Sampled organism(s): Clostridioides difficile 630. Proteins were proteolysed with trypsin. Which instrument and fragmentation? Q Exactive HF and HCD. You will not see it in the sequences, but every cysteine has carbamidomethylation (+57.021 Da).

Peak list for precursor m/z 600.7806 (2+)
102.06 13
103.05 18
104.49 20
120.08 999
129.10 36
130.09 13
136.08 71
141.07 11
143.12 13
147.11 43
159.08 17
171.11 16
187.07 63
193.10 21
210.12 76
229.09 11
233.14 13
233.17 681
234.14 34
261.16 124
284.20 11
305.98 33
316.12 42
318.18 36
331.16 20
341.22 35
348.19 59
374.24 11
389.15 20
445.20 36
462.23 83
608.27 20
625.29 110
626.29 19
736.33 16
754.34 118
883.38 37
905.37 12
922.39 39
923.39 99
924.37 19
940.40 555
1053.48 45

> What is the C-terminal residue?
The residue is lysine (K).

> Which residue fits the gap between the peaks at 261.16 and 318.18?
Between the peaks lies a gap of 57.02, matching glycine (G), for which the residue mass is 57.02.

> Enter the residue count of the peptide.
Its length is 10 residues.

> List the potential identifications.
- FLGEEYNNSK (confidence 99%)

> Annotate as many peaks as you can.
102.06 imm(E) | 120.08 imm(F) | 129.10 y1-H2O | 130.09 y1-NH3 | 136.08 imm(Y) | 143.12 LG-CO internal | 147.11 y1 | 159.08 GE-CO internal | 171.11 LG internal | 187.07 GE internal | 229.09 NN internal | 233.17 a2 | 234.14 y2 | 261.16 b2 | 316.12 GEE internal | 318.18 b3 | 331.16 y3-NH3 | 348.19 y3 | 445.20 y4-NH3 | 462.23 y4 | 608.27 y5-NH3 | 625.29 y5 | 736.33 y6-H2O | 754.34 y6 | 883.38 y7 | 922.39 y8-H2O | 940.40 y8 | 1053.48 y9